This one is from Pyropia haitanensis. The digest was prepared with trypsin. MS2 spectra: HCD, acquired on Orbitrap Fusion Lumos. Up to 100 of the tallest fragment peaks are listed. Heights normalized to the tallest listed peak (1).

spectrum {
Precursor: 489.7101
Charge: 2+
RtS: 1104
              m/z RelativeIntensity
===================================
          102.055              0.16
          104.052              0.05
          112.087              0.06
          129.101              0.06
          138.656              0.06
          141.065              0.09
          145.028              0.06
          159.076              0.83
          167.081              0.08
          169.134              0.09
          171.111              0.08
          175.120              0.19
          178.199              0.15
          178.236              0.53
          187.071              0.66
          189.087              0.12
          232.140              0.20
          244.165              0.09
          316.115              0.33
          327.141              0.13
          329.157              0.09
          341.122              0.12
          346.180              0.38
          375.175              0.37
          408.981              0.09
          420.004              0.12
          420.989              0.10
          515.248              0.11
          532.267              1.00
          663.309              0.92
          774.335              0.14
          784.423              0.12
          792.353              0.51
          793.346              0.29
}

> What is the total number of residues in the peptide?
Peptide length = 8 residues.

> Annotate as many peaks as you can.
* 175.120 = y1 +R
* 232.140 = y2 +G
* 346.180 = y3 +N
* 532.267 = y4 +W
* 663.309 = y5 +M
* 792.353 = y6 +E
* 187.071 = b2 +DA
* 316.115 = b3 +E
* 329.157 = y3-NH3
* 774.335 = y6-H2O
* 159.076 = a2
* 102.055 = imm E
* 104.052 = imm M
* 112.087 = imm R-NH3

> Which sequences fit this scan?
DAEMWNGR
ID confidence: almost certain, 99%

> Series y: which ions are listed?
y1, y2, y3, y4, y5 and y6.